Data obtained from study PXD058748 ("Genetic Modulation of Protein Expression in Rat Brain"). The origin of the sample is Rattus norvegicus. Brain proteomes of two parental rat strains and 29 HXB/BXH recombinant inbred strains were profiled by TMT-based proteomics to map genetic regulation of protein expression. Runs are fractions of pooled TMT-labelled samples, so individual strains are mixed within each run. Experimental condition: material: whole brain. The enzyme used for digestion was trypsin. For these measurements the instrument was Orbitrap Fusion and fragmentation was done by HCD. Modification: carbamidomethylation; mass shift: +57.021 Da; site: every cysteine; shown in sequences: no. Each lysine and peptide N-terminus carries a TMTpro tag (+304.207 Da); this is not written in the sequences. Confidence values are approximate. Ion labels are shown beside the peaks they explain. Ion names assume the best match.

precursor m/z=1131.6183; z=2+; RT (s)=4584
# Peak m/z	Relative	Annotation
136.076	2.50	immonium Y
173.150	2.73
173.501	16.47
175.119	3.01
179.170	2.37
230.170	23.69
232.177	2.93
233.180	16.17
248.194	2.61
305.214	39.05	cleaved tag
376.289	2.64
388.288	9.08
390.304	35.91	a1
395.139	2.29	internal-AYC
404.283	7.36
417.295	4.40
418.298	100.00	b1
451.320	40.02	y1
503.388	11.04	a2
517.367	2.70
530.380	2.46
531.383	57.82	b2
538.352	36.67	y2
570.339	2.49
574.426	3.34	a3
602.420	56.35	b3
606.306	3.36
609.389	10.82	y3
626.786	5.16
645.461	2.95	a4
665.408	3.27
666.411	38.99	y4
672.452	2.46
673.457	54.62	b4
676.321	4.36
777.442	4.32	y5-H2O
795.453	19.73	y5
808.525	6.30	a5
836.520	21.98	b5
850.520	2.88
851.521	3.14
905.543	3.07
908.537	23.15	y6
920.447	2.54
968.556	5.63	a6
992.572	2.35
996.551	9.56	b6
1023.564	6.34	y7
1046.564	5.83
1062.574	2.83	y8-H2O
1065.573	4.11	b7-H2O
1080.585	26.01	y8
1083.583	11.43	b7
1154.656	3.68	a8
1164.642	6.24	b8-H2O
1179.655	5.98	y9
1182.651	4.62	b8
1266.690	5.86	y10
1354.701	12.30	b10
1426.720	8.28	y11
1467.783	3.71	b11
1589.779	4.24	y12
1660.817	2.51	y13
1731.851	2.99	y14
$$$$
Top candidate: LIAAYCSVGDIEGASK, 0.99
PTMs: only the fixed ones | Molecular formula: C87[13C]14H166N20[15N]4O31S | Monoisotopic mass: 2261.2223 Da | Precursor error: -0.1 ppm | Backbone bonds with an ion: 15 of 15 | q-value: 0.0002 | Taxon: Rattus norvegicus | Precursor neutral mass: 2261.222 Da | Order taken from the database: none